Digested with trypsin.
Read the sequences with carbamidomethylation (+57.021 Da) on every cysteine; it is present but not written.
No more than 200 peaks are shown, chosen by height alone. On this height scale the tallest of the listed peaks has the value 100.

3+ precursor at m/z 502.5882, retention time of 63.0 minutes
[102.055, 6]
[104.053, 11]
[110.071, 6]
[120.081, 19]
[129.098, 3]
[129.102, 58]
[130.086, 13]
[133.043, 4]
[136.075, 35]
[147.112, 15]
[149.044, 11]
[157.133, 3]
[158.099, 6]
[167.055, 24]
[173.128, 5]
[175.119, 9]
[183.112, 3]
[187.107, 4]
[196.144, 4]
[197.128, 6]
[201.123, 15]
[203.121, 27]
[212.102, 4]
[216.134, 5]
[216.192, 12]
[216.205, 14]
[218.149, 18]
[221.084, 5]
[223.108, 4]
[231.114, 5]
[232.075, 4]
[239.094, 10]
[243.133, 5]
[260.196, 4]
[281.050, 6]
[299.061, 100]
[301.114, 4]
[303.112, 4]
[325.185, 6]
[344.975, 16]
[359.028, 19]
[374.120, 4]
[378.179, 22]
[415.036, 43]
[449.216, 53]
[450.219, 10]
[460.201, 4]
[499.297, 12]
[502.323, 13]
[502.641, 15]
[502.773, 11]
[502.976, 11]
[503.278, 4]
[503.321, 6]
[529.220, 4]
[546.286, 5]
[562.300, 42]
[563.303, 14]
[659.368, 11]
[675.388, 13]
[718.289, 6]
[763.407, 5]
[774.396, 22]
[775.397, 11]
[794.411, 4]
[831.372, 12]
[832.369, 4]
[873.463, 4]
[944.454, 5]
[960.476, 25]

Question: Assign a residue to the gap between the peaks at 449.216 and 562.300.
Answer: Here the gap is 113.084, a match for leucine or isoleucine (L/I) with its residue mass of 113.084.

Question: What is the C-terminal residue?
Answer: It is lysine (K).

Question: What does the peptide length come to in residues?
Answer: The peptide is 13 residues long.

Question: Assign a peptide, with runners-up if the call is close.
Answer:
1. ISKEDEELIACAK: 99%

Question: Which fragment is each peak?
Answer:
147.112 → y1
218.149 → y2
378.179 → y3
449.216 → y4
562.300 → y5
675.388 → y6
201.123 → b2
831.372 → b7
944.454 → b8
129.102 → y1-H2O
130.086 → y1-NH3
183.112 → b2-H2O
173.128 → a2
303.112 → ACA internal
374.120 → EDE internal
460.201 → SKED internal
102.055 → imm E
133.043 → imm C(cam)
450.219 → y4 iso1
563.303 → y5 iso1
832.369 → b7 iso1

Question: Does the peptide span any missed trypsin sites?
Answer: 1, after K3.

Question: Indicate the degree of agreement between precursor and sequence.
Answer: The calculated m/z equals 502.5887; accordingly, the error equals -1.0 ppm.

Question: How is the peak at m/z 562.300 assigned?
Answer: The ion observed at m/z 562.300 is y5. It represents the last 5 residues (IACAK), charge 1+.